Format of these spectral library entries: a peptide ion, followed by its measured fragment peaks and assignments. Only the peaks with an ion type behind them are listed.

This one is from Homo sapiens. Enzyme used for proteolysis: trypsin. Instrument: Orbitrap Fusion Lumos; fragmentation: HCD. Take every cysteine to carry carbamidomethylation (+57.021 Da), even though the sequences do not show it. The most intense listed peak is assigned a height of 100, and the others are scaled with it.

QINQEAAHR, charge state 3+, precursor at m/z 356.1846
- 595.28 (20.7) (b5-H2O)
- 583.29 (28.9) (y5)
- 565.29 (5.5) (y5-H2O)
- 466.24 (25.1) (b4-H2O)
- 454.25 (86.4) (y4)
- 383.22 (71.2) (y3)
- 339.17 (6.5) (b3-NH3)
- 338.18 (18.6) (b3-H2O)
- 312.18 (50.1) (y2)
- 295.15 (7.1) (y2-NH3)
- 294.17 (3.8) (y2-H2O)
- 283.15 (6.2) (y5-H2O++)
- 280.14 (5.0) (internal-AAH)
- 243.11 (17.1) (internal-NQ)
- 227.63 (3.7) (y4++)
- 225.12 (15.2) (b2-NH3)
- 224.14 (18.0) (b2-H2O)
- 214.16 (28.2) (a2)
- 209.10 (6.3) (internal-AH)
- 175.12 (100.0) (y1)
- 158.09 (12.6) (y1-NH3)
- 156.59 (5.5) (y2++)
- 112.09 (7.3) (immonium R-NH3)
- 110.07 (79.2) (immonium H)
- 102.06 (85.9) (immonium E)
- 101.07 (35.9) (a1)
Probability correct: 0.99